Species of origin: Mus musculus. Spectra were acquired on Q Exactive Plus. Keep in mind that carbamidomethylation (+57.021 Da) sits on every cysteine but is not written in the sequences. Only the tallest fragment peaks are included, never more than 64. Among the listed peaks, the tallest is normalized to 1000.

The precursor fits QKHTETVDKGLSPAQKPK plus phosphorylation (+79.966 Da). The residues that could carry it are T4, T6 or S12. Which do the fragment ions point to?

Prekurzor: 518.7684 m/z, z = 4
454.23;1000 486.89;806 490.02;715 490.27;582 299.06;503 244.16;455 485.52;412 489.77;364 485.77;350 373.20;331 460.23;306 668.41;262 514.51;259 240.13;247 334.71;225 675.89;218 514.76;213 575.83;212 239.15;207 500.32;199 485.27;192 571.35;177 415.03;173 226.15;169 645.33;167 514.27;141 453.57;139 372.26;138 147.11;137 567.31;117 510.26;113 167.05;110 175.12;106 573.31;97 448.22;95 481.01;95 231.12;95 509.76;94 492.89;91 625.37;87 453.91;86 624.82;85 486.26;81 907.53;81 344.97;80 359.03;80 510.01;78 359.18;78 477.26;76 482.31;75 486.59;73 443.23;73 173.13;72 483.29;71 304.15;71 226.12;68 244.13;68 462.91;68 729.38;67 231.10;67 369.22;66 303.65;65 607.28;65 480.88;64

Localized to S12: QKHTETVDKGLS[Phospho]PAQKPK. Evidence: y10++ at 567.31 and y11++ at 624.82. Fits S12. Does not fit T6. The ion evidence from y10++ at 567.31 and y11++ at 624.82 matches a modified S12 and not a modification on T4.

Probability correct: 99%
Peak annotations:
- 244.16: y2
- 668.41: y6
- 514.51: prec-NH3++++
- 240.13: b2-NH3
- 334.71: y6++
- 675.89: y13-H3PO4++
- 514.76: prec-NH3++++ iso1
- 575.83: y11-H3PO4++
- 239.15: b2-H2O
- 500.32: y4
- 571.35: y5
- 226.15: y2-H2O
- 514.27: prec-H2O++++
- 372.26: y3
- 147.11: y1
- 567.31: y10++
- 625.37: y12-H3PO4++
- 624.82: y11++
- 907.53: y9-H3PO4
- 477.26: b4-H2O
- 482.31: y4-H2O
- 483.29: y4-NH3
- 304.15: b5-NH3++
- 369.22: y7-H3PO4++
- 303.65: b5-H2O++
- 607.28: b5-NH3